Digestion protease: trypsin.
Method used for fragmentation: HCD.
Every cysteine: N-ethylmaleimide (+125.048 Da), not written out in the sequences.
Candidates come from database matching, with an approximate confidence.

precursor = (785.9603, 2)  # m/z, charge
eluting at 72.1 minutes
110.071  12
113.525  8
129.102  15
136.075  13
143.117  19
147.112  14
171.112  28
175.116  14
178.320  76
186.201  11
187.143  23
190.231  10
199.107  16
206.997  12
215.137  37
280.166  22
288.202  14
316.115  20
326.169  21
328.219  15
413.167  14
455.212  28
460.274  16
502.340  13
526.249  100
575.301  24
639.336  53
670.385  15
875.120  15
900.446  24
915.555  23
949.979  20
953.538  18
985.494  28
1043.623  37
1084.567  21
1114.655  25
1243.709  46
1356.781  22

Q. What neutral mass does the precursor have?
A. Take the m/z, subtract 1.00728, multiply what remains by 2, and you get 1569.906 Da.

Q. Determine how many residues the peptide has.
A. It has 14 residues.

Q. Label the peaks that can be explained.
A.
175.116,y(1) +R
502.340,y(4) +LLT
915.555,y(8)
1043.623,y(9) +Q
1114.655,y(10) +A
1243.709,y(11) +E
1356.781,y(12) +L
215.137,b(2) +TI
328.219,b(3) +L
670.385,y(12)-17^2
639.336,b(6)-17
187.143,a(2)

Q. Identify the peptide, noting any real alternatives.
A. TILEAQQTAILLTR (0.99)

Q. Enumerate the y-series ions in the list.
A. y1, y4, y8, y9, y10, y11 and y12.

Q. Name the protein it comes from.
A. HECT-type E3 ubiquitin transferase (FGENESH: predicted gene_6.181, A0A0K3CEP6, Rhodotorula toruloides), residues 1219 to 1232.